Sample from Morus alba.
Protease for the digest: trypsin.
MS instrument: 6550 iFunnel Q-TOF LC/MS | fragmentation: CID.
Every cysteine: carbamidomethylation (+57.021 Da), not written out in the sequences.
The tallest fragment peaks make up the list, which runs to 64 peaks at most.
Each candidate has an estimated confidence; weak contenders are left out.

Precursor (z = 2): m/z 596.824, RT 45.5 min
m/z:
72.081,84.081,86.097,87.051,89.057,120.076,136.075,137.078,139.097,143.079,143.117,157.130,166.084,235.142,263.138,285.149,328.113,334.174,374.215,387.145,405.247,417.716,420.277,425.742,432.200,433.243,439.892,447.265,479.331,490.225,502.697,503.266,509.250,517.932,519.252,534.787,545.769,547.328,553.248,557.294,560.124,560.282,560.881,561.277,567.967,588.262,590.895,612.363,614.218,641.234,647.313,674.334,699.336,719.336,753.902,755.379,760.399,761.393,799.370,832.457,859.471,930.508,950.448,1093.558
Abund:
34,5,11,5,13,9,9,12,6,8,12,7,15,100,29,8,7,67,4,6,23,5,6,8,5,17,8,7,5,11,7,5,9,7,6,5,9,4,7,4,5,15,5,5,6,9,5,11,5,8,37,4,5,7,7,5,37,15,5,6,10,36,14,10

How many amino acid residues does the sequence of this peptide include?
11 residues.

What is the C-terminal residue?
It is lysine (K).

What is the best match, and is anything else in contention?
VYAVISPQMGK (high)

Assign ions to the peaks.
* 560.282 = y5
* 647.313 = y6
* 760.399 = y7
* 859.471 = y8
* 930.508 = y9
* 1093.558 = y10
* 263.138 = b2
* 334.174 = b3
* 433.243 = b4
* 235.142 = a2
* 405.247 = a4
* 72.081 = immonium V
* 84.081 = immonium K-NH3
* 86.097 = immonium L/I
* 136.075 = immonium Y

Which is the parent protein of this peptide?
4-hydroxy-tetrahydrodipicolinate reductase (L484_016953, W9QQT4, Morus notabilis), residues 172 to 182.

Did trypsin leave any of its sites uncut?
The peptide contains none.

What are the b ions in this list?
b2, b3 and b4.

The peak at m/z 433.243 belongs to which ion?
At m/z 433.243 the ion is b4, which denotes the first 4 residues (VYAV), charge 1+.